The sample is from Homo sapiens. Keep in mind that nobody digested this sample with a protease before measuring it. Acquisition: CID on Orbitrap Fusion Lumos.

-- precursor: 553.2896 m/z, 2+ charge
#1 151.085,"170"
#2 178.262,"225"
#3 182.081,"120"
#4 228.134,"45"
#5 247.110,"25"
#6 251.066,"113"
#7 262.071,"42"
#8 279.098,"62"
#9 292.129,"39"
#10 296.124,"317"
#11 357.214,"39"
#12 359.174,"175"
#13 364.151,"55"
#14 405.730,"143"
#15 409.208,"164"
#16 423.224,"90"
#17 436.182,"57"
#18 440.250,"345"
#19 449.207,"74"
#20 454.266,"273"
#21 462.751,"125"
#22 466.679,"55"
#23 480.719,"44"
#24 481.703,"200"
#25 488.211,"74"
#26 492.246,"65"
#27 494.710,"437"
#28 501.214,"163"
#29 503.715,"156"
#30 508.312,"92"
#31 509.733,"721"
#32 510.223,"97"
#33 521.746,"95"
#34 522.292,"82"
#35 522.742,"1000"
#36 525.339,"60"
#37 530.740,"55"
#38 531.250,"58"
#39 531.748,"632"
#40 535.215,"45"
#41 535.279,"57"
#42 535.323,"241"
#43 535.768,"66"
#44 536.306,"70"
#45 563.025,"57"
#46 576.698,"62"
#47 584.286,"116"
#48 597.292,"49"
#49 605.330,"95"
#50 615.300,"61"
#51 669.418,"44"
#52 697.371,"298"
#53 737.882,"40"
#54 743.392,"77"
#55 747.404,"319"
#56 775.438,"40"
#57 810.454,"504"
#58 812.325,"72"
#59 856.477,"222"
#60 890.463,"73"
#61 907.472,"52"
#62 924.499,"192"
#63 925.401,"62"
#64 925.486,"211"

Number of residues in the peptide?
9 residues.

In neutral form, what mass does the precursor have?
1104.565 Da, obtained as 2 × (m/z − 1.00728).

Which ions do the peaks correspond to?
182.081 y1 +Y | 296.124 y2 +N | 409.208 y3 +L | 522.292 y4 +L | 747.404 y6 +PQ | 228.134 b2 +QV | 359.174 b3 +M | 584.286 b5 +PQ | 697.371 b6 +L | 810.454 b7 +L | 924.499 b8 +N | 279.098 y2-NH3 | 907.472 b8-NH3

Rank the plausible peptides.
QVMPQLLNY (prob. 99%)

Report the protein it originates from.
Programmed cell death protein 2 (PDCD2, Q16342), residues 292 to 300.

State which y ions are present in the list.
y1, y2, y3, y4 and y6.

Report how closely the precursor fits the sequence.
Error +0.8 ppm vs. calculated m/z 553.2892.

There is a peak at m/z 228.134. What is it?
The signal at m/z 228.134 is annotated b2: the first 2 residues (QV), charge 1+.